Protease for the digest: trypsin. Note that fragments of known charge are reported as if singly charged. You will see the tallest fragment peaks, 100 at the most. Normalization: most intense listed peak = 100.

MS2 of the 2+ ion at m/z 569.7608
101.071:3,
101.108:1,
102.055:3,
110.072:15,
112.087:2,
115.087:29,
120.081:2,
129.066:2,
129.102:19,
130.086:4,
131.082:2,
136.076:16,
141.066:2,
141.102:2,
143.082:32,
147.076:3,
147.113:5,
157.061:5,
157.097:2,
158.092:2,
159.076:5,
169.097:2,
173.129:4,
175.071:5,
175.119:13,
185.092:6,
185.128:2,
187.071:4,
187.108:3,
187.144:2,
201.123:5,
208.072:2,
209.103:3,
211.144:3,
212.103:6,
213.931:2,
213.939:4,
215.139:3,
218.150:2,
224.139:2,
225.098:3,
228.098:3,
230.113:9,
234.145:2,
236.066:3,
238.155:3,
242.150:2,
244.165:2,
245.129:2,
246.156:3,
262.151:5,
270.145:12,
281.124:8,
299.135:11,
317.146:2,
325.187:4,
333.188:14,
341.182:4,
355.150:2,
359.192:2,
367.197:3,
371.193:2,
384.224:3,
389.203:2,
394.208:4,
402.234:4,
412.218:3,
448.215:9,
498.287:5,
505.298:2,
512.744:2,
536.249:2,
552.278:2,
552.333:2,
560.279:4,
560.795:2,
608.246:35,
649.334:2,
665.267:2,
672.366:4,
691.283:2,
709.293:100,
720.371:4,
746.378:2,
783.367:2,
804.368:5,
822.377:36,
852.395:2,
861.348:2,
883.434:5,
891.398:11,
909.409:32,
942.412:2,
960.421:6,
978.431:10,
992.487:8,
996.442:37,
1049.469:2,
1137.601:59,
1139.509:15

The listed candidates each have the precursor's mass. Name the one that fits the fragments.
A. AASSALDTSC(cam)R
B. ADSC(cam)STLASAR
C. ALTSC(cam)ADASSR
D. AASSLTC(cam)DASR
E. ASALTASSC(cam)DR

Which one? D, AASSLTC(cam)DASR. Matches among the b and y ions: 8 for A, 4 for B, 3 for C, 13 for D and 4 for E.

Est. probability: 99%
Assignments: imm R-NH3 = 112.087; a2 = 115.087; AS-CO internal = 131.082; AS-H2O internal = 141.066; b2 = 143.082; SS-CO internal = 147.076; SS-H2O internal = 157.061; y1-NH3 = 158.092; AS internal = 159.076; SL-CO internal = 173.129; SS internal = 175.071; y1 = 175.119; DA internal = 187.071; LT-CO internal = 187.144; SL internal = 201.123; b3-H2O = 212.103; LT internal = 215.139; b3 = 230.113; y2 = 262.151; b4-H2O = 299.135; b4 = 317.146; y3 = 333.188; y6^2 = 355.150; ASSL internal = 359.192; SSLT internal = 389.203; b5-H2O = 412.218; y4 = 448.215; y5 = 608.246; y6-H2O = 691.283; y6 = 709.293; y7-H2O = 804.368; y7 = 822.377; y8-H2O = 891.398; y8 = 909.409; y9-H2O = 978.431; y9 = 996.442; y10-H2O = 1049.469